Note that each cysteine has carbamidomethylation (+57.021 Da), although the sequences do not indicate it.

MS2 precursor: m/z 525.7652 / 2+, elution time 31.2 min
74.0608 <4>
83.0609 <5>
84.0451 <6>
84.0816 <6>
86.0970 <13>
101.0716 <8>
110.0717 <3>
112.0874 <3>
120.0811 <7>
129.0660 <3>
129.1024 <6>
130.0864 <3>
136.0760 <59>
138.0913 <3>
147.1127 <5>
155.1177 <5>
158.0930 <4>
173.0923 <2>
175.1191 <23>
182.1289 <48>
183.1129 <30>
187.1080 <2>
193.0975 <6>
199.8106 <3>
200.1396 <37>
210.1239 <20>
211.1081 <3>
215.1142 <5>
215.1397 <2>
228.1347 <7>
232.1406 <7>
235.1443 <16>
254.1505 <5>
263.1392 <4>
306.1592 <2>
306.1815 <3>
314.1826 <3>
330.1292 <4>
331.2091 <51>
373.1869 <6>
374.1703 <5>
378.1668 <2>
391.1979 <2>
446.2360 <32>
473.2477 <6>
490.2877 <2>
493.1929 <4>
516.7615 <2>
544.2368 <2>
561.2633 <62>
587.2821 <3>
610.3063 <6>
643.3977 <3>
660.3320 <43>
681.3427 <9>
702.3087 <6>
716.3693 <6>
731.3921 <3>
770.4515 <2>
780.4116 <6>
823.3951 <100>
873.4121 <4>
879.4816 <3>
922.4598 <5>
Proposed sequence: QVYVDDVGR
Match confidence: 0.99
Modified residues: none
Molecular formula: C45H71N13O16
Mass error: +1.6 ppm
Matched intensity: 71%
Cleavages seen: 8 of 8
From protein: DUF3800 domain-containing protein (G4LX23)
Order taken from the database: none
Identified fragments:
* 823.3951 = y7
* 561.2633 = y5
* 136.0760 = immonium Y
* 331.2091 = y3
* 660.3320 = y6
* 200.1396 = a2
* 446.2360 = y4
* 175.1191 = y1
* 210.1239 = b2-H2O
* 235.1443 = internal VY-CO
* 101.0716 = a1
* 228.1347 = b2
* 232.1406 = y2
* 84.0451 = immonium Q-NH3
* 702.3087 = b6-H2O
* 373.1869 = b3-H2O
* 215.1142 = y2-NH3
* 374.1703 = b3-NH3
* 922.4598 = y8
* 158.0930 = y1-NH3
* 263.1392 = internal VY
* 330.1292 = internal VDD
* 493.1929 = internal YVDD
* 587.2821 = b5-H2O
* 211.1081 = b2-NH3
* 314.1826 = y3-NH3
* 112.0874 = immonium R-NH3
* 378.1668 = internal YVD
* 391.1979 = b3
* 544.2368 = y5-NH3
* 516.7615 = precursor-H2O^2

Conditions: The sample analysed here came from Schistosoma mansoni. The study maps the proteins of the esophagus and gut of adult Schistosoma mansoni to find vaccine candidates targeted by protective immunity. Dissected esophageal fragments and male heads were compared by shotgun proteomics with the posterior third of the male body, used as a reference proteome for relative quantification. Sample details: material: esophageal fragment; time: adult, 45 days after mouse infection. Proteolytic enzyme: trypsin.